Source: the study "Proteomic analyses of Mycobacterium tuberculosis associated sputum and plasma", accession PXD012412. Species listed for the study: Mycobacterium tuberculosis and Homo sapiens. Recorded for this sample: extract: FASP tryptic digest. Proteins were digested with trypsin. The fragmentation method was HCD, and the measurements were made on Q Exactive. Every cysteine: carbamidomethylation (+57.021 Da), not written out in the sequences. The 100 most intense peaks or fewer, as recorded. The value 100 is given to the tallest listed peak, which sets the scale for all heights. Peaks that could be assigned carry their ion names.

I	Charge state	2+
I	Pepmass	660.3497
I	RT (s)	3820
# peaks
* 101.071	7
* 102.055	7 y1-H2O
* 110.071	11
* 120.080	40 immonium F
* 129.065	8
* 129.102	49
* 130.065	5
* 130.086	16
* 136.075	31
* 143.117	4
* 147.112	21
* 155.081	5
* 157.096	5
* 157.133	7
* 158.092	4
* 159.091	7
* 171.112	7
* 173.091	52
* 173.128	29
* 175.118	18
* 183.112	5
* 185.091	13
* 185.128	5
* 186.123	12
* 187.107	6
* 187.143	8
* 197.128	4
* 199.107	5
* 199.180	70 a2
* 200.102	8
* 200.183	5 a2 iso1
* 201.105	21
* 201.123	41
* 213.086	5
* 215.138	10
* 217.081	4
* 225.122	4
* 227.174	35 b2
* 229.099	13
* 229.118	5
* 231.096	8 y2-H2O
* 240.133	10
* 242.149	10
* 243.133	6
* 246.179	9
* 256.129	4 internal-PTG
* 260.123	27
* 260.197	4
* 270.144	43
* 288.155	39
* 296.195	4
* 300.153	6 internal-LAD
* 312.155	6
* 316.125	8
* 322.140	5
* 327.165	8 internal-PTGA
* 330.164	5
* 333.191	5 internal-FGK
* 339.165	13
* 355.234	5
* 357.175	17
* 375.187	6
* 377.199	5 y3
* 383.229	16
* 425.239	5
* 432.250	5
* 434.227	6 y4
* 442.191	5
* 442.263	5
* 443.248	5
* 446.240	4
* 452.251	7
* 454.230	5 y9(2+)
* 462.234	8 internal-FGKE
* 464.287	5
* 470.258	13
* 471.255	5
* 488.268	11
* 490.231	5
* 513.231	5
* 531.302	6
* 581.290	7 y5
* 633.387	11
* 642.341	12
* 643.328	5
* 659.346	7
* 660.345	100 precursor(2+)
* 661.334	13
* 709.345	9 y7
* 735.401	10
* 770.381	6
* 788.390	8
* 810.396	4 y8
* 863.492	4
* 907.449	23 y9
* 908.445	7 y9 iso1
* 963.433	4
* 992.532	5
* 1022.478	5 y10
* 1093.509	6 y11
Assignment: LLADPTGAFGKET - 0.85; or anything else - 0.15
Mods: none
Elemental formula: C59H94N14O20
Mass error: +6.0 ppm
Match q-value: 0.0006
Species: Homo sapiens
Specificity: one end was not made by the enzyme
Order not fixed by the main ion series: G7-A8, K11-T13